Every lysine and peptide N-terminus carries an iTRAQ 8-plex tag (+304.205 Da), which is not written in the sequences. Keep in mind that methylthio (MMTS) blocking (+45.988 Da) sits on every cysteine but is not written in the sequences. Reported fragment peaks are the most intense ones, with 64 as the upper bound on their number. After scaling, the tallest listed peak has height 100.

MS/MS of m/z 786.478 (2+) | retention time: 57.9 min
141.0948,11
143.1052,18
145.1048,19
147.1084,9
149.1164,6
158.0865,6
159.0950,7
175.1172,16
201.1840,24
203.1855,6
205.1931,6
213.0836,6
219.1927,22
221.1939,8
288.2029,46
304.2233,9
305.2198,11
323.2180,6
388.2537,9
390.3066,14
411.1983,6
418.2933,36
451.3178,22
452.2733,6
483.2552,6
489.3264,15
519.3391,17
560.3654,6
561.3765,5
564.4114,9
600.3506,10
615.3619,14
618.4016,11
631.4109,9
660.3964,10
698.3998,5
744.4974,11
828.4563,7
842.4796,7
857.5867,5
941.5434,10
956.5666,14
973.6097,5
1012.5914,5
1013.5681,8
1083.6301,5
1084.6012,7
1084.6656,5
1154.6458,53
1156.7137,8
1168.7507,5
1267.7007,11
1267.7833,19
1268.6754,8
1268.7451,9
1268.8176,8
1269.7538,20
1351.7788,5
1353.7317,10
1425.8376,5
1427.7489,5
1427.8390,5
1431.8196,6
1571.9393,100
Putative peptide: IAAAILNTPDLR - near certain
Calculated monoisotopic mass: 1570.9349 Da | Share of listed intensity explained: 44% | Cleavages seen: 8 of 11 | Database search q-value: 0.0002 | Protein match: Aspartate aminotransferase, mitochondrial (GOT2, P00505) | Protein's organism: Homo sapiens | Neutral mass: 1570.941 Da | Order not fixed by the main ion series: N7-D10
What each peak is: y1 at 175.1172, y2 at 288.2029, y7 at 828.4563, y8 at 941.5434, y9 at 1012.5914, y10 at 1083.6301, y11 at 1154.6458, b1 at 418.2933, b2 at 489.3264, b3 at 560.3654, b4 at 631.4109, b5 at 744.4974, b6 at 857.5867, y4-NH3 at 483.2552, b10-NH3 at 1267.7007, a1 at 390.3066, precursor at 1571.9393

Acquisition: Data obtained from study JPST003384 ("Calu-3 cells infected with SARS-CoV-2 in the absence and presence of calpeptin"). The origin of the sample is Homo sapiens. Sample details: strain: Calu-3; material: cells. The proteins were cleaved with trypsin. The instrument was TripleTOF 5600.